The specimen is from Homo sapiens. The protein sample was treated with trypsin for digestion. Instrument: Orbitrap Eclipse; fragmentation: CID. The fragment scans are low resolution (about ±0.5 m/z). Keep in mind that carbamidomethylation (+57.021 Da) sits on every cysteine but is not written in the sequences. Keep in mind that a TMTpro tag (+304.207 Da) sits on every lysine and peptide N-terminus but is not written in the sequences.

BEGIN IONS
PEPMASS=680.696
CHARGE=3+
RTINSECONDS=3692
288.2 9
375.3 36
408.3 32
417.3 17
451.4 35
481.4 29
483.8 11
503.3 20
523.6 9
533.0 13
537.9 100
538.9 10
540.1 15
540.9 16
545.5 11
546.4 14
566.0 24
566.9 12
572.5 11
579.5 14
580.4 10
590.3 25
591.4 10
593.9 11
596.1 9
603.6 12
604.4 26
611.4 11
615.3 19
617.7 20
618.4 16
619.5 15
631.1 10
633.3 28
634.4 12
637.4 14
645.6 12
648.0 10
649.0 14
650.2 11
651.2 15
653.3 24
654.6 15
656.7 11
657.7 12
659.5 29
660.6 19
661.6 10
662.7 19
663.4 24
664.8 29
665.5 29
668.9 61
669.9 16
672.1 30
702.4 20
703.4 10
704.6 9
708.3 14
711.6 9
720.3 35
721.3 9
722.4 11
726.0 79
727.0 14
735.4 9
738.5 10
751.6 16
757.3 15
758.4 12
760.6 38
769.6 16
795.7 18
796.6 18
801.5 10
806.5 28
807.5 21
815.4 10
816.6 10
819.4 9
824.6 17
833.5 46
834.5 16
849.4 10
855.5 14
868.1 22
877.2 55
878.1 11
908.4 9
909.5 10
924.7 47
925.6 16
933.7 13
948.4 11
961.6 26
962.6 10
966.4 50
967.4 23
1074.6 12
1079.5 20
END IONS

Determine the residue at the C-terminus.
Arginine, written R.

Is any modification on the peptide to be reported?
None.

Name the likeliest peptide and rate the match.
NTLSIQLCDTSQSLR (very high)

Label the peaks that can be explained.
{"y2": 288.2, "y3": 375.3, "y8++": 483.8, "y4": 503.3, "b7++": 537.9, "y5": 590.3, "y5 13C": 591.4, "y10++": 604.4, "b3": 633.3, "b3 13C": 634.4, "b4-H2O": 702.4, "b4": 720.3, "b4 13C": 721.3, "b10++": 726.0, "b11-H2O++ or y13++": 760.6, "b11++": 769.6, "b5 or b12++": 833.5, "b13++": 877.2, "b14-H2O++": 924.7, "b6": 961.6, "b6 13C": 962.6, "y8": 966.4, "y8 13C": 967.4, "b7": 1074.6, "y9": 1079.5}

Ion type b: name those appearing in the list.
b3, b4, b6, b7, b10, b11 and b13.